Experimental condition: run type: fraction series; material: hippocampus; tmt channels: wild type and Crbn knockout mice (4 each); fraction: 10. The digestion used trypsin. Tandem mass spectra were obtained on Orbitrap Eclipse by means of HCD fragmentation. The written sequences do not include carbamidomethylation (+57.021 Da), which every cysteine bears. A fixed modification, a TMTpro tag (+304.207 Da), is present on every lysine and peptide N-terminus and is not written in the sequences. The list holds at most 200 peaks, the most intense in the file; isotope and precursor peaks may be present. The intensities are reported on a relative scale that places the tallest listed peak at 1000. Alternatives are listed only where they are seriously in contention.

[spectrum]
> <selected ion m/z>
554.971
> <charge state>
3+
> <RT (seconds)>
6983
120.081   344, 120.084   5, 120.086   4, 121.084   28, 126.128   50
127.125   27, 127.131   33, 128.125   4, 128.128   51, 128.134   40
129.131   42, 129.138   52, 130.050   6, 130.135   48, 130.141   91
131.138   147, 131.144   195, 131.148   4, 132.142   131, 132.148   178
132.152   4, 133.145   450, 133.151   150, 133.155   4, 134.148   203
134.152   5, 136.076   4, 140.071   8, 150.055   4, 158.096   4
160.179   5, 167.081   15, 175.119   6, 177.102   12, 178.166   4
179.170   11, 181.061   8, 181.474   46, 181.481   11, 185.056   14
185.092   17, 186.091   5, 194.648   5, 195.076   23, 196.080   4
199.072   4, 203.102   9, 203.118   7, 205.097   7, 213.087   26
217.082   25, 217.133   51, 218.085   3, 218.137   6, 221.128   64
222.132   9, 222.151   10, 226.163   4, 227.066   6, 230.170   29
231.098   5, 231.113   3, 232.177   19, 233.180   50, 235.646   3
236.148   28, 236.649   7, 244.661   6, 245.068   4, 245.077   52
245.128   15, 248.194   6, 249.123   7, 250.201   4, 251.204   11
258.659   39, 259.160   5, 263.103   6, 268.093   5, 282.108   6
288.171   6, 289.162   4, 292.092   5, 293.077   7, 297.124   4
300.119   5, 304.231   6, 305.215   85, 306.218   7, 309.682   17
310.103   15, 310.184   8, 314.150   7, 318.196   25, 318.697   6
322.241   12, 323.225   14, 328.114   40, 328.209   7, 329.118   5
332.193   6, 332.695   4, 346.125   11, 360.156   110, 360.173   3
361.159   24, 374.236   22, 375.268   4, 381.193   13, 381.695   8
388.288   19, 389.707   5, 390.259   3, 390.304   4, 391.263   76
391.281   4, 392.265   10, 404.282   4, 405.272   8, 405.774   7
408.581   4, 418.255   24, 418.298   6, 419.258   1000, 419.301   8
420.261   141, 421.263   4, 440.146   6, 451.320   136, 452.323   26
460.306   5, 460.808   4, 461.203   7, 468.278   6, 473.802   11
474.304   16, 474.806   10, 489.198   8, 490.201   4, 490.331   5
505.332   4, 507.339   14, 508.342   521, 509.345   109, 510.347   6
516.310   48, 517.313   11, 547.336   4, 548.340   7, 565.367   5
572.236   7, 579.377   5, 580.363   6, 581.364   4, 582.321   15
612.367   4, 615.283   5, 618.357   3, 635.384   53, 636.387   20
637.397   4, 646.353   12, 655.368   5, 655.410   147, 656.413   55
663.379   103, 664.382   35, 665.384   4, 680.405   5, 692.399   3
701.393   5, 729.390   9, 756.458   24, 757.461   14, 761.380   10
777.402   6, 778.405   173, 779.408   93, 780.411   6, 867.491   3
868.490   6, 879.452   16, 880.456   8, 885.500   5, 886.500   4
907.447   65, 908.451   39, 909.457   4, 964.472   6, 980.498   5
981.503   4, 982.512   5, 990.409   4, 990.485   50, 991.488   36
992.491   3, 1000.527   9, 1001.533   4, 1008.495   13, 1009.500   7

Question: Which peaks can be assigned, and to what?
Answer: 451.320 y1 +K; 226.163 y1++; 508.342 y2 +G; 655.410 y3 +F; 328.209 y3++; 756.458 y4 +T; 885.500 y5 +E; 1000.527 y6 +D; 419.258 b1 +N; 516.310 b2 +P; 663.379 b3 +F; 778.405 b4 +D; 907.447 b5 +E; 1008.495 b6 +T; 490.331 y2-H2O; 637.397 y3-H2O; 867.491 y5-H2O; 982.512 y6-H2O; 646.353 b3-NH3; 761.380 b4-NH3; 990.485 b6-H2O; 391.263 a1; 635.384 a3; 879.452 a5; 980.498 a6; 177.102 FG-CO internal; 203.102 ET-CO internal; 205.097 FG internal; 213.087 ET-H2O internal; 217.082 DE-CO internal; 217.133 PF-CO internal; 221.128 TF-CO internal; 227.066 DE-H2O internal; 231.098 ET internal; 231.113 TF-H2O internal; 245.077 DE internal; 245.128 PF internal; 249.123 TF internal; 263.103 FD internal; 328.114 DET-H2O internal; 346.125 DET internal; 360.156 PFD internal; 489.198 PFDE internal; 120.081 immonium F; 305.215 cleaved tag; 126.128 tag reporter; 127.125 tag reporter; 127.131 tag reporter; 128.125 tag reporter; 128.128 tag reporter; 128.134 tag reporter; 129.131 tag reporter; 129.138 tag reporter; 130.135 tag reporter; 130.141 tag reporter; 131.138 tag reporter; 131.144 tag reporter; 131.148 tag reporter; 132.142 tag reporter; 132.148 tag reporter; 132.152 tag reporter; 133.145 tag reporter; 133.151 tag reporter; 133.155 tag reporter; 134.148 tag reporter; 134.152 tag reporter; 121.084 immonium F M+1; 218.085 DE-CO internal M+1; 218.137 PF-CO internal M+1; 222.132 TF-CO internal M+1; 306.218 cleaved tag M+1; 329.118 DET-H2O internal M+1; 361.159 PFD internal M+1; 392.265 a1 M+1; 420.261 b1 M+1; 421.263 b1 M+2; 452.323 y1 M+1; 490.201 PFDE internal M+1; 509.345 y2 M+1; 510.347 y2 M+2; 517.313 b2 M+1; 636.387 a3 M+1; 656.413 y3 M+1; 664.382 b3 M+1; 665.384 b3 M+2; 757.461 y4 M+1; 779.408 b4 M+1; 780.411 b4 M+2; 880.456 a5 M+1; 886.500 y5 M+1; 908.451 b5 M+1; 909.457 b5 M+2; 981.503 a6 M+1; 991.488 b6-H2O M+1; 992.491 b6-H2O M+2; 1001.533 y6 M+1; 1009.500 b6 M+1

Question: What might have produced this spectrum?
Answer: NPFDETFGK (99%)

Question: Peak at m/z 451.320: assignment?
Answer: Assignment for m/z 451.320: y1, i.e. the last residue (K), charge 1+.

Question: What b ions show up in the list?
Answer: b1, b2, b3, b4, b5 and b6.

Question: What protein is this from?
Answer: Inner nuclear membrane protein Man1 (Lemd3, Q9WU40, Mus musculus), residues 520 to 528.

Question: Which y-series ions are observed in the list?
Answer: y1, y2, y3, y4, y5 and y6.